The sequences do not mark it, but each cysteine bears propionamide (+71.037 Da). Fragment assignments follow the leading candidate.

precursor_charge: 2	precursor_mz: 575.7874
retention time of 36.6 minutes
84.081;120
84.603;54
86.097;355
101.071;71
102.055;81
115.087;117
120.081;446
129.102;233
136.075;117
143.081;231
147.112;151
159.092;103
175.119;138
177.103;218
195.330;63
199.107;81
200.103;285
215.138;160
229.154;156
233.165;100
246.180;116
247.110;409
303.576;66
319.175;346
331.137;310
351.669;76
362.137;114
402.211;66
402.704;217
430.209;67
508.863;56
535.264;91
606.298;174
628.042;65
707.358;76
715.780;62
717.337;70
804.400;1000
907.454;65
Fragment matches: [(175.119, "y1+"), (535.264, "y4+"), (606.298, "y5+"), (804.400, "y7+"), (402.704, "y7++"), (143.081, "b2+"), (200.103, "b3+"), (115.087, "a2+"), (199.107, "internal PT"), (120.081, "immonium F")]
Rank 1: AAGFPTASVCR [secure]
Modified residues: only the fixed ones; Calculated mass: 1149.5601 Da; Mass error: +0.1 ppm; Share of listed intensity explained: 41%; Bonds covered: 6 of 10; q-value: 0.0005; Source protein: Hydroxylysine kinase (HYKK, A5PJU6); Species: Bos taurus; Observed mass: 1149.560 Da

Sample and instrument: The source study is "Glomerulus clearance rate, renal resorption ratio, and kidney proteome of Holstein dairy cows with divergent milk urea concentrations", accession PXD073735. This one is from Bos taurus. Peptides were produced with trypsin as the protease. Acquired on Q Exactive HF.